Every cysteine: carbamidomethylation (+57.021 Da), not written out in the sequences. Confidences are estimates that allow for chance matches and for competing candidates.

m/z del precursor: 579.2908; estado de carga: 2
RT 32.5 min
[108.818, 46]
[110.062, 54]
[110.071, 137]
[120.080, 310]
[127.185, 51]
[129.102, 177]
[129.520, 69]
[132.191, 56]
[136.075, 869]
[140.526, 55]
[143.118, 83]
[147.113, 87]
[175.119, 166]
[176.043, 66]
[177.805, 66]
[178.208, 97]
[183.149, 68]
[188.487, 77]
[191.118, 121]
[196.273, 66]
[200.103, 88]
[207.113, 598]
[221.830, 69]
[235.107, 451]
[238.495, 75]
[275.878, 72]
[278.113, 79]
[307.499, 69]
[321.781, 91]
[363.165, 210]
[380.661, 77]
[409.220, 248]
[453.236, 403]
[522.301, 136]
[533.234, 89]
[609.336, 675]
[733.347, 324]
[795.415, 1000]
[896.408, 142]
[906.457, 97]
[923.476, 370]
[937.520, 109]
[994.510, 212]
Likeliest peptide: YAQWSIYAR
Estimated probability: 99%
Monoisotopic mass: 1156.5665 Da
Mass error: +0.4 ppm
Intensity explained: 65%
Backbone bonds with an ion: 7 of 8
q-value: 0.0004
Cleavage: one end was not made by the enzyme
Order not fixed by the main ion series: Y7-A8
Assignments: 175.119 y1 +R, 409.220 y3 +YA, 522.301 y4 +I, 609.336 y5 +S, 795.415 y6 +W, 923.476 y7 +Q, 994.510 y8 +A, 235.107 b2 +YA, 363.165 b3 +Q, 453.236 y7-H2O 2+, 207.113 a2, 200.103 AQ internal, 136.075 Y immonium

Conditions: Material from Flavobacterium johnsoniae UW101 was analysed. Conditions of this sample: strain: UW101; extract: SDS-PAGE gel bands, trypsin digest. Protease for the digest: trypsin. Instrument | Orbitrap Fusion Lumos.